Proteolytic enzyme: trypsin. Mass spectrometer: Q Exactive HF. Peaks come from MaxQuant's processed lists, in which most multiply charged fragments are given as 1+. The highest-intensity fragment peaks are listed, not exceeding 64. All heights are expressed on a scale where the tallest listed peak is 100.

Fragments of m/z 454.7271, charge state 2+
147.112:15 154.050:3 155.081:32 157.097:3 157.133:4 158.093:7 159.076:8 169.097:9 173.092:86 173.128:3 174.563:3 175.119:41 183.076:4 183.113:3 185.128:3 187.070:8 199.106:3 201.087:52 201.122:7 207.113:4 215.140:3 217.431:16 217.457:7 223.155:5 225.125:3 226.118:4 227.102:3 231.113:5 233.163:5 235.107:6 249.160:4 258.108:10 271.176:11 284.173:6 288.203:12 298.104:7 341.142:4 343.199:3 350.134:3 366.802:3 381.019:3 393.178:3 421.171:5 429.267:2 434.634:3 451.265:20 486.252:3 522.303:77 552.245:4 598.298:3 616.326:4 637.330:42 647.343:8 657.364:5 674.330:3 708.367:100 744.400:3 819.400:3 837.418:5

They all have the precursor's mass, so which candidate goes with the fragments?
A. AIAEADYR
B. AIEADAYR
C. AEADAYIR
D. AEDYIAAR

Choice C, AEADAYIR. Number of matched b and y ions: 3 for A, 3 for B, 7 for C and 4 for D.

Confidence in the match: 0.99
Marked peaks: y1 (175.119), y2 (288.203), y3 (451.265), y4 (522.303), y5 (637.330), y6 (708.367), b2 (201.087), y1-NH3 (158.093), y2-NH3 (271.176), y7-H2O (819.400), b2-H2O (183.076), a2 (173.092), AD-CO internal (159.076), AD internal (187.070), AY-CO internal (207.113), AY internal (235.107), ADA internal (258.108), DAY internal (350.134), ADAY internal (421.171)